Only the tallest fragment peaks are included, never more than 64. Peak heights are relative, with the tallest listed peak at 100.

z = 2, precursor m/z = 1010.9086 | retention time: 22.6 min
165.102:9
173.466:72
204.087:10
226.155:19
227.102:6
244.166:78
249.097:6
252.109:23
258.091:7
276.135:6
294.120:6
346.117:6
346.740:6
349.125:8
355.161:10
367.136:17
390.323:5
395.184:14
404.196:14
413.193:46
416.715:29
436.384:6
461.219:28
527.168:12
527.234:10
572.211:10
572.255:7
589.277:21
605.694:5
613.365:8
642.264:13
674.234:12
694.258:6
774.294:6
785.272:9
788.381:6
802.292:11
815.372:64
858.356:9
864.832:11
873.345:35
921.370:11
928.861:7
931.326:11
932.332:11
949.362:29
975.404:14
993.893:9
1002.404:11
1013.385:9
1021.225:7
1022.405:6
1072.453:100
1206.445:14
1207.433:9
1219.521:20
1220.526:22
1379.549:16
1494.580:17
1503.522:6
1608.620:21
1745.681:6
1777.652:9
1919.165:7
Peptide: FQHNDC[Carbamidomethyl]FPC[Carbamidomethyl]PEQGC[Carbamidomethyl]PK (confidence 99%)
Modified residues: carbamidomethylation on C6, carbamidomethylation on C9 and carbamidomethylation on C14
Explained intensity: 74%
Bond coverage: 12 of 15
Observed mass: 2019.803 Da
Order taken from the database: F1-Q2, P10-E11, P15-K16
Peak identities: y2-H2O at 226.155, internal PE at 227.102, y2 at 244.166, internal HN at 252.109, internal PC[Carbamidomethyl] at 258.091, b2 at 276.135, internal QGC[Carbamidomethyl] at 346.117, internal PEQ at 355.161, internal HND at 367.136, b3-H2O at 395.184, y3 at 404.196, b3 at 413.193, y4 at 461.219, internal HNDC[Carbamidomethyl] at 527.168, b4 at 527.234, internal PEQGC[Carbamidomethyl] at 572.211, y5-NH3 at 572.255, y5 at 589.277, b5 at 642.264, a6 at 774.294, b6-NH3 at 785.272, b6 at 802.292, y7 at 815.372, y14-NH3^2 at 864.832, y14^2 at 873.345, a7 at 921.370, b7-NH3 at 932.332, b7 at 949.362, y8 at 975.404, precursor-NH3^2 at 1002.404, y9 at 1072.453, b9 at 1206.445, y10 at 1219.521, y10+i at 1220.526, y11 at 1379.549, y12 at 1494.580, y13 at 1608.620, y14 at 1745.681, b14 at 1777.652

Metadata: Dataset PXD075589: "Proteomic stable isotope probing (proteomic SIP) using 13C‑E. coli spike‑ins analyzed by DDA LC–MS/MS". Digestion protease: trypsin. MS/MS on Orbitrap Fusion, fragmentation by HCD.